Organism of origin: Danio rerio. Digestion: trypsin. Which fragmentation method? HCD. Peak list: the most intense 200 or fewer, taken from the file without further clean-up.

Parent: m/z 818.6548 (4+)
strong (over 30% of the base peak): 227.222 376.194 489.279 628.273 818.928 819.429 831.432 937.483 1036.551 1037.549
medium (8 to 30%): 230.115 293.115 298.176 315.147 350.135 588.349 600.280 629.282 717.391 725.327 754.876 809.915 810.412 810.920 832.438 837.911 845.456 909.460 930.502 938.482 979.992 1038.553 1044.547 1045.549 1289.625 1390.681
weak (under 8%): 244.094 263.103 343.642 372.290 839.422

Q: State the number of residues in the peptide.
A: The peptide is 29 residues long.

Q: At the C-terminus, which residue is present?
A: The residue is arginine (R).

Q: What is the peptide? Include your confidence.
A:
* LDDHFPLVVWQTGSGTQTNMNVNEVISNR: 0.99

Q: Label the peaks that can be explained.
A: 376.194 [y3]; 489.279 [y4]; 588.349 [y5]; 717.391 [y6]; 831.432 [y7]; 930.502 [y8]; 1044.547 [y9]; 1289.625 [y11]; 1390.681 [y12]; 628.273 [b5]; 725.327 [b6]; 937.483 [b8]; 1036.551 [b9]; 754.876 [b13++]; 600.280 [a5]; 230.115 [internal-QT]; 244.094 [internal-NE]; 315.147 [internal-WQ]; 629.282 [b5 isotope]; 832.438 [y7 isotope]; 938.482 [b8 isotope]; 1037.549 [b9 isotope]; 1038.553 [b9 2nd isotope]; 1045.549 [y9 isotope]

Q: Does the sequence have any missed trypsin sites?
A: No missed cleavages.

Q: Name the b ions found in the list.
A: b5, b6, b8, b9 and b13.